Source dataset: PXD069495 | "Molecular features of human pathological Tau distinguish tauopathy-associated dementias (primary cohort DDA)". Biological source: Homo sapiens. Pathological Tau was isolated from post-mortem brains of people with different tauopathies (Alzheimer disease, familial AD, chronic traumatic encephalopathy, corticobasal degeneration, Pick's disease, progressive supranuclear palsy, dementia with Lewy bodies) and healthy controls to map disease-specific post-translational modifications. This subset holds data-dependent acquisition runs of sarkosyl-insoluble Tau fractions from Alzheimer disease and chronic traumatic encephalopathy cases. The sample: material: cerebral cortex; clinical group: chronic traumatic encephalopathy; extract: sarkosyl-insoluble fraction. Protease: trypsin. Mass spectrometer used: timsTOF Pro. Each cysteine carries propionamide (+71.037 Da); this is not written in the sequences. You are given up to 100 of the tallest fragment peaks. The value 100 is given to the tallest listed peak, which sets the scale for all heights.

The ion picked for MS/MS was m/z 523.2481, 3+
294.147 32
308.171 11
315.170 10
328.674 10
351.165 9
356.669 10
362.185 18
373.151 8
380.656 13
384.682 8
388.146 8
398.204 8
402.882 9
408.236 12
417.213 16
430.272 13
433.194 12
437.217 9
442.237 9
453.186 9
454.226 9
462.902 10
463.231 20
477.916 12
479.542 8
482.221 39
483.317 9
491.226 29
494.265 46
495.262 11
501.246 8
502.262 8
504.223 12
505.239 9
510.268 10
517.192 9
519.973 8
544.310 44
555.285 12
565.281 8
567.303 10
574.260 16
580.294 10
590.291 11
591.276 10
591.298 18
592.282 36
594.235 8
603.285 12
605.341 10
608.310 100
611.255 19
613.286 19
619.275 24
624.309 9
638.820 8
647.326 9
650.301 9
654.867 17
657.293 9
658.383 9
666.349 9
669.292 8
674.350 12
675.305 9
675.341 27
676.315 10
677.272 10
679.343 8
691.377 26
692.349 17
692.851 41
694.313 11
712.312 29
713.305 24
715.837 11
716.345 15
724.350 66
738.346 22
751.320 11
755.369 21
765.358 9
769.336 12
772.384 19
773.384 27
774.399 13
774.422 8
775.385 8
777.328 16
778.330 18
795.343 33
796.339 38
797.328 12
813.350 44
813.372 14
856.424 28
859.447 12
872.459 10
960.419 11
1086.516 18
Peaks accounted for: 294.147 -> y2 +M[Oxidation]K | 494.265 -> y4 +SI | 608.310 -> y5 +N | 755.369 -> y6 +F | 856.424 -> y7 +T | 1086.516 -> y9 +ET | 482.221 -> b4 | 611.255 -> b5 +E | 712.312 -> b6 +T | 813.350 -> b7 +T | 960.419 -> b8 +F | 544.310 -> y5-CH4SO | 590.291 -> y5-H2O | 591.276 -> y5-NH3 | 691.377 -> y6-CH4SO | 738.346 -> y6-NH3 | 603.285 -> y10-H2O^2+ | 795.343 -> b7-H2O | 454.226 -> a4 | 308.171 -> GIH internal | 437.217 -> GIHE internal
Peptide matches:
#1 CGIHETTFNSIM[Oxidation]K, probability 0.99
PTMs: oxidation on M12; Chemical formula: C66H106N18O22S2; Calculated mass: 1566.7170 Da; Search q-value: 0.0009; Precursor neutral mass: 1566.722 Da; Peptide ends: one end was not made by the enzyme; Order not shown by the fragments: C1-H4, S10-I11, M12-K13